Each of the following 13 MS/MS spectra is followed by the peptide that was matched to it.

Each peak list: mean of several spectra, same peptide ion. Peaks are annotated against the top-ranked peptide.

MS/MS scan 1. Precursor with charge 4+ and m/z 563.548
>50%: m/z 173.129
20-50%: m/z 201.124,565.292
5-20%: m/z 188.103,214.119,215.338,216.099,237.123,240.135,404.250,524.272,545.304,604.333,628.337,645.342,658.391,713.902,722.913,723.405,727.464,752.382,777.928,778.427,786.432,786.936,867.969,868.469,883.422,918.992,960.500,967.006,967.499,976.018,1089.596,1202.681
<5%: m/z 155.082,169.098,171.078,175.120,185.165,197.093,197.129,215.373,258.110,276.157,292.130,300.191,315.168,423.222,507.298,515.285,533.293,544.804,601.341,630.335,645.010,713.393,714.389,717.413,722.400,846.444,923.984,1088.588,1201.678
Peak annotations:
276.157  y2
404.250  y3
533.293  y4
604.333  y5
717.413  y6
846.444  y7
1089.596  y9
545.304  y9 2+
1202.681  y10
658.391  y11 2+
722.913  y12 2+
786.936  y13 2+
868.469  y14 2+
918.992  y15 2+
201.124  b2
300.191  b3
515.285  y4-H2O
713.902  y12-H2O 2+
714.389  y12-NH3 2+
777.928  y13-H2O 2+
778.427  y13-NH3 2+
967.499  y16-H2O 2+
173.129  a2
258.110  int QE
292.130  int YQ
723.405  y12 2+ isotope
Best hit: SLVDTYQEILKN[Deamidated]ELAEKEK
Confidence: highly likely
Bond coverage: 15 of 18

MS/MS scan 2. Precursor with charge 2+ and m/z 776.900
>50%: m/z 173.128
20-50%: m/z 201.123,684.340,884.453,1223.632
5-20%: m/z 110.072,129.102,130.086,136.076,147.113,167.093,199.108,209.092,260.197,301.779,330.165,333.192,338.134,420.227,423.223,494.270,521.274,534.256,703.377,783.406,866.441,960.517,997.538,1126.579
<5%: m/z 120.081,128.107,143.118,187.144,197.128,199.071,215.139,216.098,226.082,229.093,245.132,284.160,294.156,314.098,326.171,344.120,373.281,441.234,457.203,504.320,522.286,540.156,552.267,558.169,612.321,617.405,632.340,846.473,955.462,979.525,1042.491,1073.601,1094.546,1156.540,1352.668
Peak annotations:
147.113  y1
260.197  y2
420.227  y3
521.274  y4
684.340  y5
783.406  y6
884.453  y7
997.538  y8
1126.579  y9
1223.632  y10
612.321  y10 2+
1352.668  y11
201.123  b2
330.165  b3
129.102  y1-H2O
130.086  y1-NH3
866.441  y7-H2O
979.525  y8-H2O
173.128  a2
187.144  int LT-CO
197.128  int LT-H2O
215.139  int LT
441.234  int PELT
136.076  imm Y
522.286  y4 isotope
Best hit: SIEPELTVYTC[Carbamidomethyl]LK
Confidence: almost certain
Bond coverage: 11 of 12

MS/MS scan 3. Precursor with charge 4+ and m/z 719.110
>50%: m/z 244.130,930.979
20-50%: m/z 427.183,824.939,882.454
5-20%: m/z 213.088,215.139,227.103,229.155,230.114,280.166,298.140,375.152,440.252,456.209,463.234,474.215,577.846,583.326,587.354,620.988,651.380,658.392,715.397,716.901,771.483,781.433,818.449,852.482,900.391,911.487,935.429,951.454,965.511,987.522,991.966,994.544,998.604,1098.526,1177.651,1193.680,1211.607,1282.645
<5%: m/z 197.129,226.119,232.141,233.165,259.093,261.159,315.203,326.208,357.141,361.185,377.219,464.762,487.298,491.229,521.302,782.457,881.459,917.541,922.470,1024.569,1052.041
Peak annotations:
487.298  y4
715.397  y6
464.762  y8 2+
521.302  y9 2+
577.846  y10 2+
651.380  y11 2+
716.901  y12 2+
824.939  y14 2+
882.454  y15 2+
930.979  y16 2+
620.988  y16 3+
987.522  y17 2+
1052.041  y18 2+
375.152  b4
900.391  b9
911.487  y8-NH3
1024.569  y9-NH3
922.470  y16-NH3 2+
357.141  b4-H2O
456.209  b5-H2O
197.129  int VP
213.088  int PD
233.165  int FL-CO
259.093  int EE
261.159  int FL
298.140  int PAE
427.183  int PAEE
Best hit: SATDVPAEELPDSEMFLLGRPMLQAR
Confidence: almost certain
Bond coverage: 13 of 25

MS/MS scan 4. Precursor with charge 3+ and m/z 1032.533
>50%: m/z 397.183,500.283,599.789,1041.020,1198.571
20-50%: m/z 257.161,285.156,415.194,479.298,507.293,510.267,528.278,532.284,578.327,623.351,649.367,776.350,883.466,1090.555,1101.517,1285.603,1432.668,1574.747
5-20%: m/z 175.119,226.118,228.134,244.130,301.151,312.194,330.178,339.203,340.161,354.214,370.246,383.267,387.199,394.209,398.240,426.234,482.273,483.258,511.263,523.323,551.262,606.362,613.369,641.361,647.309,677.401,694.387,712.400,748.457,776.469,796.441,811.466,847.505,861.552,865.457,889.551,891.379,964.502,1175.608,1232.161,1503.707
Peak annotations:
532.284  y5
244.130  b3
301.151  b4
415.194  b6
528.278  b7
641.361  b8
712.400  b9
811.466  b10
226.118  b3-H2O
340.161  b5-H2O
397.183  b6-H2O
510.267  b7-H2O
623.351  b8-H2O
694.387  b9-H2O
387.199  a6
500.283  a7
613.369  a8
228.134  int GGI
285.156  int GGGI
383.267  int LAVV
511.263  b7-H2O isotope
Best hit: SGVGGGILAVVPGVMGIAAFSPPLDEDGNSVRG
Confidence: highly likely
Bond coverage: 8 of 32

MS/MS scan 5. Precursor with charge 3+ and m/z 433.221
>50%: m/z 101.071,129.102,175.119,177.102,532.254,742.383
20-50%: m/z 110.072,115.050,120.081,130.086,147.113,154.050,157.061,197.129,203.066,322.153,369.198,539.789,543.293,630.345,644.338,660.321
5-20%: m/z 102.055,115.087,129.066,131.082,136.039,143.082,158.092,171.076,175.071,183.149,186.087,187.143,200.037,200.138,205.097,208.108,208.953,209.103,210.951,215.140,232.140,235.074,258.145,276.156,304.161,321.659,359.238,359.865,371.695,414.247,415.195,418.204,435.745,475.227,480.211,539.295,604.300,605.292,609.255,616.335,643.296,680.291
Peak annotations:
175.119  y1
304.161  y2
418.204  y4
475.227  y5
532.254  y6
742.383  y8
371.695  y8 2+
435.745  y9 2+
203.066  b2
158.092  y1-NH3
539.295  y11-H2O 2+
539.789  y11-NH3 2+
175.071  a2
101.071  imm Q
102.055  imm E
Best hit: SDQPKPLGGGGER
Confidence: almost certain
Bond coverage: 8 of 12

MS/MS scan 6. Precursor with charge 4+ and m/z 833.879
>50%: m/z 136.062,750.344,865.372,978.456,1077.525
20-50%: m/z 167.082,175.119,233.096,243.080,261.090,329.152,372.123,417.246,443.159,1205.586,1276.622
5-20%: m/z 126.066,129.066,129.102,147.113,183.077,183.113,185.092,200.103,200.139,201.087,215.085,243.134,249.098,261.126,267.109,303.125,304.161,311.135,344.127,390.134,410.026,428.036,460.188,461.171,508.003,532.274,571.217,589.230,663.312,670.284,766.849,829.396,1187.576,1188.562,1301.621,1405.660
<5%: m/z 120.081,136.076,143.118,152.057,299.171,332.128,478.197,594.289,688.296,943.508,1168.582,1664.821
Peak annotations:
175.119  y1
304.161  y2
417.246  y3
532.274  y4
663.312  y5
750.344  y6
865.372  y7
978.456  y8
1077.525  y9
1205.586  y10
1276.622  y11
1405.660  y12
1187.576  y10-H2O
1188.562  y10-NH3
183.077  int EA-H2O
200.103  int AQ
201.087  int EA
243.134  int LE
299.171  int AQV
Best hit: S[Phospho]DRIIQIC[Carbamidomethyl]GGLSDREM[Oxidation]EAQVLDSMDLER
Confidence: highly likely
Bond coverage: 12 of 27

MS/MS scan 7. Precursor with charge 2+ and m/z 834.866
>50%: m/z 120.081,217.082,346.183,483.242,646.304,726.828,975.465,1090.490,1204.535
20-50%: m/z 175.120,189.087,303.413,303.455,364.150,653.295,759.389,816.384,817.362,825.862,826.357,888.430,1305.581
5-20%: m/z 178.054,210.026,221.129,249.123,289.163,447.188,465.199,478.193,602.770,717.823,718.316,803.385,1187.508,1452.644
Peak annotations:
175.120  y1
289.163  y2
346.183  y3
483.242  y4
646.304  y5
759.389  y6
888.430  y7
975.465  y8
1090.490  y9
1204.535  y10
602.770  y10 2+
1305.581  y11
653.295  y11 2+
1452.644  y12
726.828  y12 2+
217.082  b2
364.150  b3
465.199  b4
1187.508  y10-NH3
717.823  y12-H2O 2+
718.316  y12-NH3 2+
447.188  b4-H2O
189.087  a2
825.862  prec-H2O 2+
826.357  prec-NH3 2+
221.129  int FT-CO
249.123  int FT
478.193  int FTND
120.081  imm F
Best hit: SEFTNDSELYHGNR
Confidence: almost certain
Bond coverage: 12 of 13

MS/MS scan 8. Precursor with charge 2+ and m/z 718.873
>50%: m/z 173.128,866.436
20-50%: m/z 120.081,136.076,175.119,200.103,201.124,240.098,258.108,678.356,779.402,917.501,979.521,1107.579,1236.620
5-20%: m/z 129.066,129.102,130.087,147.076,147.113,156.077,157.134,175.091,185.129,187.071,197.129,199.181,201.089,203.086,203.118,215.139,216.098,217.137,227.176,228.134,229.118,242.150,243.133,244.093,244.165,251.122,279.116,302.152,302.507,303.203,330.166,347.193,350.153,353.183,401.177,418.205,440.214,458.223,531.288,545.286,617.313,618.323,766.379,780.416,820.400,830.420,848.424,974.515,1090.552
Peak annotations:
175.119  y1
418.205  y3
531.288  y4
678.356  y5
779.402  y6
866.436  y7
979.521  y8
1107.579  y9
1236.620  y10
201.124  b2
330.166  b3
458.223  b4
401.177  y3-NH3
848.424  y7-H2O
1090.552  y9-NH3
545.286  y9-H2O 2+
440.214  b4-H2O
173.128  a2
215.139  int IE-CO
216.098  int NE-CO
228.134  int LN
240.098  int EQ-H2O
242.150  int QL
243.133  int IE
244.093  int NE
258.108  int EQ
120.081  imm F
780.416  y6 isotope
Best hit: SIEQLSTFLNER
Confidence: almost certain
Bond coverage: 9 of 11

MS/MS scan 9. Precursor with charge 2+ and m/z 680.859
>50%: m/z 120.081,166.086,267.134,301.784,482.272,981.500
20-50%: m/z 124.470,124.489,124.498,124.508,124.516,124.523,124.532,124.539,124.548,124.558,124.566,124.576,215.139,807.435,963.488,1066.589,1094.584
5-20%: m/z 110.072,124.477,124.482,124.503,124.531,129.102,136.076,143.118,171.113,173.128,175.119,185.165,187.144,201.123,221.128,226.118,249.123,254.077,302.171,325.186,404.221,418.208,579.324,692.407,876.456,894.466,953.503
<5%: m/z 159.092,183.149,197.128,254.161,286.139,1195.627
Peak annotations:
166.086  y1
267.134  y2
254.161  b2
482.272  b4
579.324  b5
692.407  b6
807.435  b7
404.221  b7 2+
894.466  b8
981.500  b9
1094.584  b10
1195.627  b11
249.123  y2-H2O
876.456  b8-H2O
963.488  b9-H2O
953.503  a9
1066.589  a10
173.128  int SI-CO
187.144  int IT-CO
197.128  int IT-H2O
201.123  int SI
215.139  int IT
302.171  int SIT
120.081  imm F
Best hit: RPLDPLDSSITF
Confidence: almost certain
Bond coverage: 9 of 11

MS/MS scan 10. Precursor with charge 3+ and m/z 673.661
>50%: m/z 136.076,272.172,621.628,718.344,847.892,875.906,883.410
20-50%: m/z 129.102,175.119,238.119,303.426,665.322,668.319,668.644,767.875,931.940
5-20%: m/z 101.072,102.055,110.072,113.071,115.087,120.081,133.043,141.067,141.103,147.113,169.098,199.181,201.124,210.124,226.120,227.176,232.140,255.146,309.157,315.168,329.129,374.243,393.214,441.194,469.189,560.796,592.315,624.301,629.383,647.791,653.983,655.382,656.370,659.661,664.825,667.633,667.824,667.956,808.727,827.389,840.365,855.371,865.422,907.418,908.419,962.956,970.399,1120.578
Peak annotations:
175.119  y1
624.301  y9 2+
667.824  y10 2+
847.892  y13 2+
883.410  y14 2+
931.940  y15 2+
621.628  y15 3+
718.344  b12 2+
767.875  b13 2+
668.319  b6-NH3
329.129  int PAC[Carbamidomethyl]
120.081  imm F
133.043  imm C(cam)
136.076  imm Y
Best hit: RPAC[Carbamidomethyl]VTSYSC[Carbamidomethyl]RPVYFR
Confidence: almost certain
Bond coverage: 8 of 15

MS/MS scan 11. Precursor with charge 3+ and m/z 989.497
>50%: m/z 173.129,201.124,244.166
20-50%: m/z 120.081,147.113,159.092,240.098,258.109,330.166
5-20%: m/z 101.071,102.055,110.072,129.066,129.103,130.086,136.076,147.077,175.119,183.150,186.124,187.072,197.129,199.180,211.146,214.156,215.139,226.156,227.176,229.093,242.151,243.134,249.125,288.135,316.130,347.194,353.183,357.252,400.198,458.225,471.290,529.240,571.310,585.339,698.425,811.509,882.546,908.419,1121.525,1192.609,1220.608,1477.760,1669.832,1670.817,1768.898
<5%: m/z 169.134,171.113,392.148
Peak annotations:
147.113  y1
244.166  y2
357.252  y3
471.290  y4
585.339  y5
698.425  y6
811.509  y7
882.546  y8
201.124  b2
330.166  b3
458.225  b4
571.310  b5
908.419  b7
1121.525  b9
1220.608  b10
129.103  y1-H2O
130.086  y1-NH3
226.156  y2-H2O
173.129  a2
1192.609  a10
183.150  int LP-CO
187.072  int GE
199.180  int LI-CO
211.146  int LP
214.156  int QI-CO
215.139  int LE-CO
227.176  int LI
229.093  int NN
240.098  int EQ-H2O
242.151  int QI
243.134  int LE
258.109  int EQ
392.148  int FED
400.198  int WVN
101.071  imm Q
102.055  imm E
120.081  imm F
159.092  imm W
Best hit: SLEQIEWVNVVGEFEDSTALINNLPK and a sodium ion in place of a proton (+21.982 Da), position not fixed by the fragments
Confidence: almost certain

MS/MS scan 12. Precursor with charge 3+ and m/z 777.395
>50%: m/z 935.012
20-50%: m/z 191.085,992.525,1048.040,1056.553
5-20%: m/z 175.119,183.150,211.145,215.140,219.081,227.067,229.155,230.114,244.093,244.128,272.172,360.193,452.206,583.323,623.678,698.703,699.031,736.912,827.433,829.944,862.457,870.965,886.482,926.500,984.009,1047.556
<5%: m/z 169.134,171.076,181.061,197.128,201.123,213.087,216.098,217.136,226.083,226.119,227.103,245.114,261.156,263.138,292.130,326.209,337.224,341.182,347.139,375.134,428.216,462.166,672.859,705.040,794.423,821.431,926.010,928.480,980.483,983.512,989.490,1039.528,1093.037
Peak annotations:
261.156  y2
736.912  y13 2+
794.423  y14 2+
829.944  y15 2+
886.482  y16 2+
935.012  y17 2+
992.525  y18 2+
1056.553  y19 2+
219.081  b2
347.139  b3
462.166  b4
244.128  y2-NH3
821.431  y15-NH3 2+
926.010  y17-H2O 2+
926.500  y17-NH3 2+
983.512  y18-H2O 2+
984.009  y18-NH3 2+
1047.556  y19-H2O 2+
1048.040  y19-NH3 2+
191.085  a2
183.150  int PI-CO
197.128  int LT-H2O
211.145  int PI
213.087  int DP
215.140  int LT
216.098  int QD-CO
244.093  int QD
375.134  int MQD
Best hit: SMQDPIADMLTRIRNGQAANK
Confidence: highly likely
Bond coverage: 8 of 20

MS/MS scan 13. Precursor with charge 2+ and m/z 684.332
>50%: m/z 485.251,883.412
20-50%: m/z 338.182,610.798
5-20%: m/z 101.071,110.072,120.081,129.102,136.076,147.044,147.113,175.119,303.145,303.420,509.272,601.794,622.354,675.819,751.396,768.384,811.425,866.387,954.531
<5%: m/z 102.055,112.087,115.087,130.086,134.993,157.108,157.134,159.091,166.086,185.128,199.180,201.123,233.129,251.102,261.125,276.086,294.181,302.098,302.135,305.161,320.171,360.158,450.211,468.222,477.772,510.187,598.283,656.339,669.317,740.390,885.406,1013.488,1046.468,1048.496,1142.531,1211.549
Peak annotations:
166.086  y1
485.251  y3
1048.496  y8
1211.549  y9
320.171  b2
598.283  b4
669.317  b5
768.384  b6
883.412  b7
1046.468  b8
601.794  b9 2+
305.161  y2-NH3
468.222  y3-NH3
303.145  b2-NH3
450.211  b3-NH3
866.387  b7-NH3
740.390  a6
675.819  prec-NH3 2+
112.087  imm R-NH3
120.081  imm F
136.076  imm Y
Best hit: RYFMAVDYRF
Confidence: almost certain
Bond coverage: 8 of 9

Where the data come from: The biological source of the sample is Escherichia coli. Precursor fragmentation: HCD.